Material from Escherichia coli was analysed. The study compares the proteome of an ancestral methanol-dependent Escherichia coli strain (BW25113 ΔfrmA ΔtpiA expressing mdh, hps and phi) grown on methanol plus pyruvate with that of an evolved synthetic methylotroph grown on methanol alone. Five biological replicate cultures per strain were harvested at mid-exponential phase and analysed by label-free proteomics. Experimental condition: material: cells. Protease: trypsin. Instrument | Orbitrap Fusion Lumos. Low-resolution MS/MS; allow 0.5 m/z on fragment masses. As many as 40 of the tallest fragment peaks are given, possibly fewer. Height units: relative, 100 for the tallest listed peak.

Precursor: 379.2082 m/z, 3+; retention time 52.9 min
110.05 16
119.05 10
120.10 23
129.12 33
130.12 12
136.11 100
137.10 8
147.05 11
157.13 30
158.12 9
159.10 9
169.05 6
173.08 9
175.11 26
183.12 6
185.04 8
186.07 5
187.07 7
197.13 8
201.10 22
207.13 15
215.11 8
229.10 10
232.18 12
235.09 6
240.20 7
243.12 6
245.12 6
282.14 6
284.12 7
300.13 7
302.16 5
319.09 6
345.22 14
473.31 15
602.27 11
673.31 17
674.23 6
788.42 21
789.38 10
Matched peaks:
136.11,immonium Y
157.13,y1-H2O
173.08,y3++
175.11,y1
207.13,a2
215.11,y2-NH3
232.18,y2
235.09,b2
302.16,y5++
345.22,y3
473.31,y4
602.27,y5
673.31,y6
674.23,y6 isotope
788.42,y7
789.38,y7 isotope
Candidate sequences:
1) YAIDAEKIGR (confidence 99%)
PTMs: none | Chemical formula: C50H82N14O16 | Calculated mass: 1134.6033 Da | Precursor error: -0.5 ppm | Share of listed intensity explained: 55% | Bonds covered: 8 of 9 | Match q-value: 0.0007 | From protein: dTDP-glucose 4,6-dehydratase 1 (rfbB, P37759) | Protein positions: 304-313 | Observed mass: 1134.603 Da